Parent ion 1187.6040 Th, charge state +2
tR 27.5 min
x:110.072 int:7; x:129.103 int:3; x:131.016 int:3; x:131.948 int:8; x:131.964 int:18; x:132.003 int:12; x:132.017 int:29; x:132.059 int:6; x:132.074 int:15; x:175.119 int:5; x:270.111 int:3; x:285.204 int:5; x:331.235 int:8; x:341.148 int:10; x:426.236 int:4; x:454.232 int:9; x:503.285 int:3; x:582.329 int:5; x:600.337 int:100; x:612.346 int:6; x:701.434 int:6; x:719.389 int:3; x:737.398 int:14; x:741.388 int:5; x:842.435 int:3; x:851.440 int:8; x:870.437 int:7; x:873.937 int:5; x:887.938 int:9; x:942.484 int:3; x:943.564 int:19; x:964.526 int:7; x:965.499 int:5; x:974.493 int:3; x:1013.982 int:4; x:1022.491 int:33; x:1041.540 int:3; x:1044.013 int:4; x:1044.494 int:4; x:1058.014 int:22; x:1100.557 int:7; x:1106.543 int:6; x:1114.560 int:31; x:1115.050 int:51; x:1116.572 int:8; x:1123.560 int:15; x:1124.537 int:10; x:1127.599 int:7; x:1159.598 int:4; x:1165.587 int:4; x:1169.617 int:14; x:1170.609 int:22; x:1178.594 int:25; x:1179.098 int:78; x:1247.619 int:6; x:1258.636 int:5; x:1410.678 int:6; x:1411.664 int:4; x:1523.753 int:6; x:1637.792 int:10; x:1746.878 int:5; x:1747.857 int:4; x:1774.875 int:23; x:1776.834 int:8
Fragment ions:
y3 +AIK 331.24
y5 +GD 503.29
y6 +P 600.34
y7 +H 737.40
y8 +N 851.44
y9 +L 964.53
y10 +Y 1127.60
y11 +M 1258.64
b2 +RK 285.20
b5 +PTE 612.35
b6 +E 741.39
b7 +E 870.44
b9 +FV 1116.57
b10 +M 1247.62
b11 +Y 1410.68
b12 +L 1523.75
b13 +N 1637.79
b14 +H 1774.88
b14(2+) 887.94
b17(2+) +PGD 1022.49
b18(2+) +A 1058.01
b19(2+) +I 1114.56
y1-H2O 129.10
y6-H2O 582.33
y7-H2O 719.39
y19-H2O(2+) 1100.56
b17-NH3(2+) 1013.98
a7 842.44
a14 1746.88
precursor-H2O(2+) 1178.59
precursor-NH3(2+) 1179.10
int PGD 270.11
int PGDA 341.15
int PGDAI 454.23
immonium H 110.07
Possible peptides:
1) RKPTEEEFVMYLNHPGDAIK [very high]
PTMs: none
Formula: C106H164N28O32S
Intensity explained: 63%
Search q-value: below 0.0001
Protein match: Pyruvate carboxylase (DVU_1834, Q72B06)
Protein's organism: Nitratidesulfovibrio vulgaris

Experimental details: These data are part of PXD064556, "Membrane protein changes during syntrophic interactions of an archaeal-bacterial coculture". Species listed for the study: Nitratidesulfovibrio vulgaris str. Hildenborough and Methanococcus maripaludis S2. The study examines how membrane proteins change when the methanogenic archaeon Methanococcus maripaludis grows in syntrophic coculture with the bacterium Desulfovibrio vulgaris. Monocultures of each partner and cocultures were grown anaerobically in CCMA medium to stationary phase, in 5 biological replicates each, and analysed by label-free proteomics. Experimental condition: material: whole cells; medium: CCMA medium, anaerobic, 37 °C; time: stationary phase. Protein digestion was performed with trypsin. Mass spectrometer: Orbitrap Exploris 480. Fragmentation method: HCD.